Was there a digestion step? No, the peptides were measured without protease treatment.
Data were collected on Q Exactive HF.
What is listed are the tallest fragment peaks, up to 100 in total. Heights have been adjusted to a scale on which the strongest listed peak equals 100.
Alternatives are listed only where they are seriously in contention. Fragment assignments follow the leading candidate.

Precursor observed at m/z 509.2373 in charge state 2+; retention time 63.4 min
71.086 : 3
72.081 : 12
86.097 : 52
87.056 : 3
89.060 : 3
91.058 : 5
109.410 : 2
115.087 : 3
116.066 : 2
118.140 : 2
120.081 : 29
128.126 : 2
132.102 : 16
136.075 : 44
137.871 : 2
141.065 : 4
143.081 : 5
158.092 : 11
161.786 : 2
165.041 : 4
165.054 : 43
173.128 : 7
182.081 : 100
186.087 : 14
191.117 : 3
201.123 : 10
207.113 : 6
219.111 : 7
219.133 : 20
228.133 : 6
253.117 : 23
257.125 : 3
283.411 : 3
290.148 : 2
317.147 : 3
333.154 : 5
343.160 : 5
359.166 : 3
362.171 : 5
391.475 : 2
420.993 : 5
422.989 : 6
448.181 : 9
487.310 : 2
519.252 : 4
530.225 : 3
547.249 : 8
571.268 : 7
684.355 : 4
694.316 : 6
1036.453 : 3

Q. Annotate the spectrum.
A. 182.081: y1 | 253.117: y2 | 186.087: b2 | 333.154: b3 | 448.181: b4 | 547.249: b5 | 694.316: b6 | 530.225: b5-NH3 | 87.056: a1 | 158.092: a2 | 519.252: a5 | 115.087: int AA-CO | 143.081: int AA | 191.117: int AF-CO | 219.111: int AF | 290.148: int FAA | 362.171: int FDV | 72.081: imm(V) | 120.081: imm(F) | 136.075: imm(Y)

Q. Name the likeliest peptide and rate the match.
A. NAFDVFAAY 99%

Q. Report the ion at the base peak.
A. m/z: 182.081 | Ion: y1 | Description: the last residue (Y), charge 1+

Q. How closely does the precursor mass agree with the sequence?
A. Calculation gives m/z 509.2374, hence an error of -0.3 ppm.